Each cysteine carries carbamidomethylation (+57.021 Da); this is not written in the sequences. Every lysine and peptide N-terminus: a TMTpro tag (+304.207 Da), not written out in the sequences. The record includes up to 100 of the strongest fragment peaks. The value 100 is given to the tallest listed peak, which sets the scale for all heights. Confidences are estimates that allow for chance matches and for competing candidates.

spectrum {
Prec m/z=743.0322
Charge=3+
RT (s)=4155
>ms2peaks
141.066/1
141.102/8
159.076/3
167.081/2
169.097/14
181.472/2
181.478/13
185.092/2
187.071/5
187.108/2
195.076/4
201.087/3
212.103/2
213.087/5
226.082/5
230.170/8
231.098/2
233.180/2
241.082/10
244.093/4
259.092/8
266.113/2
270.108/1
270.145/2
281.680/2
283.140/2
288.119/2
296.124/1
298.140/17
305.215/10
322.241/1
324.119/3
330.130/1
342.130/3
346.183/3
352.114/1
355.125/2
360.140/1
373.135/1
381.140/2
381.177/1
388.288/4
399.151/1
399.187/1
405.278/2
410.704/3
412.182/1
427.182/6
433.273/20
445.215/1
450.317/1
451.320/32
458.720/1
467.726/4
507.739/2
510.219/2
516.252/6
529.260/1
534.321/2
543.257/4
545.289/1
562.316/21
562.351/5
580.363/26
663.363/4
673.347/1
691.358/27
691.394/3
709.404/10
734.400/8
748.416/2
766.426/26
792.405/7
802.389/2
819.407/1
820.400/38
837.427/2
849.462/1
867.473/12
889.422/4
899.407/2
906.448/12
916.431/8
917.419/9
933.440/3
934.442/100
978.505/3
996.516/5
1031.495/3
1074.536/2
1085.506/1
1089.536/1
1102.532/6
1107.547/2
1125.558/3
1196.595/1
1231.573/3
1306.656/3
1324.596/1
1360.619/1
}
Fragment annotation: 141.066: TG-H2O internal, 141.102: PA-CO internal, 159.076: TG internal, 169.097: PA internal, 187.071: GE internal, 201.087: AE internal, 212.103: NP internal, 213.087: ET-H2O internal, 226.082: EN-H2O internal, 231.098: ET internal, 241.082: EE-H2O internal, 244.093: EN internal, 259.092: EE internal, 270.108: ETG-H2O internal, 281.680: y2-H2O++, 283.140: NPA internal, 288.119: ETG internal, 298.140: PAE internal, 305.215: whole tag, 330.130: AEE internal, 342.130: EET-H2O internal, 355.125: EEN-H2O internal, 360.140: EET internal, 373.135: EEN internal, 405.278: a1+, 412.182: ENPA internal, 427.182: PAEE internal, 433.273: b1+, 451.320: y1+, 534.321: a2+, 545.289: b2-NH3+, 562.316: b2+, 562.351: y2-H2O+, 580.363: y2+, 663.363: a3+, 673.347: b3-H2O+, 691.358: b3+, 691.394: y3-H2O+, 709.404: y3+, 748.416: y4-H2O+, 766.426: y4+, 792.405: a4+, 802.389: b4-H2O+, 820.400: b4+, 849.462: y5-H2O+, 867.473: y5+, 906.448: a5+, 916.431: b5-H2O+, 917.419: b5-NH3+, 934.442: b5+, 978.505: y6-H2O+, 996.516: y6+, 1031.495: b6+, 1074.536: a7+, 1085.506: b7-NH3+, 1102.532: b7+, 1107.547: y7-H2O+, 1125.558: y7+, 1196.595: y8+, 1231.573: b8+, 1360.619: b9+
Best candidate: QEEENPAEETGEEK
Confidence in the match: very high
Next best: none
Modified residues: only the fixed ones
Chemical formula: C80[13C]14H149N19[15N]4O38
Intensity explained: 83%
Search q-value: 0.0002
Measured neutral mass: 2226.075 Da
Order not shown by the fragments: none

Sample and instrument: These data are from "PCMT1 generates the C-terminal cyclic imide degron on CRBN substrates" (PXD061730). Species in the dataset: Homo sapiens and Mus musculus. Peptides were produced with trypsin as the protease. Run on Orbitrap Eclipse, fragmented with HCD.